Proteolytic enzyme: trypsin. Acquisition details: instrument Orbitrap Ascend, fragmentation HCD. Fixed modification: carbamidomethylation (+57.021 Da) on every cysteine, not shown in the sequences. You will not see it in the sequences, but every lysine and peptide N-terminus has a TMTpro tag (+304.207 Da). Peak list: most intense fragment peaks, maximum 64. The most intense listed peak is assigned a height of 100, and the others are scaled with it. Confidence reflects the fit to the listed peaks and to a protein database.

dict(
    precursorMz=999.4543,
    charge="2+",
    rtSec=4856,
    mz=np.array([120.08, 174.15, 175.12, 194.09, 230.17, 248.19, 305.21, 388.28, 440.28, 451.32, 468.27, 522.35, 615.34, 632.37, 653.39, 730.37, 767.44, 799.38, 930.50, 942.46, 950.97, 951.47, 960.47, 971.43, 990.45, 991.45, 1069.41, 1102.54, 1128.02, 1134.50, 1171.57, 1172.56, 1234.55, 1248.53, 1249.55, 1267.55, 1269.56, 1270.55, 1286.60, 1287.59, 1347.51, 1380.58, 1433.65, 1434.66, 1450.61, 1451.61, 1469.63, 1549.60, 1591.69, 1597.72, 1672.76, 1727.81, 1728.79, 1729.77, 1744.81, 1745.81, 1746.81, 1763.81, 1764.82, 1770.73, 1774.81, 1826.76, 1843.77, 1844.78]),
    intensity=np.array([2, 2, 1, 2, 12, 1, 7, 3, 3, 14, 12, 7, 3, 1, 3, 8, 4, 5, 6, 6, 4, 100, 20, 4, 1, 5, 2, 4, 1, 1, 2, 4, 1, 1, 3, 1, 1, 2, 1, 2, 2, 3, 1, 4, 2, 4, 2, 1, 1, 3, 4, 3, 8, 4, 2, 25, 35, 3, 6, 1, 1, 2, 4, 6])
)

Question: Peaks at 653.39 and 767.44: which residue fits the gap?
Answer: For a gap of 114.05, the match is asparagine (N), with residue mass 114.04.

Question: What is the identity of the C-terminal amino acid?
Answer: K (lysine).

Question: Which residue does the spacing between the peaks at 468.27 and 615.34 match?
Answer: The gap comes to 147.07. The residue that fits is phenylalanine (F), residue mass 147.07.

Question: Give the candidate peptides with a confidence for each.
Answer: YFNS[+79.9663]GDYNMAK
Assignment confidence: 0.99

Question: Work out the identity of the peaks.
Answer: 120.08 [Imm-F]; 305.21 [intact tag]; 440.28 [a1]; 451.32 [y1]; 468.27 [b1]; 522.35 [y2]; 615.34 [b2]; 653.39 [y3]; 767.44 [y4]; 930.50 [y5]; 990.45 [parent-H2O 2+]; 1102.54 [y7]; 1171.57 [y8-H3PO4]

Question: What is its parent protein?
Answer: cAMP-regulated phosphoprotein 19 (LOC112445950, A0A3Q1NDP8, Bos taurus), residues 59 to 69.

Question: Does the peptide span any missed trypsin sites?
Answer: No missed cleavages.

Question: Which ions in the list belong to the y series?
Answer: y1, y2, y3, y4, y5 and y7.

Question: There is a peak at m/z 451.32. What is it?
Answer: Peak m/z 451.32 -> y1: the last residue (K), charge 1+.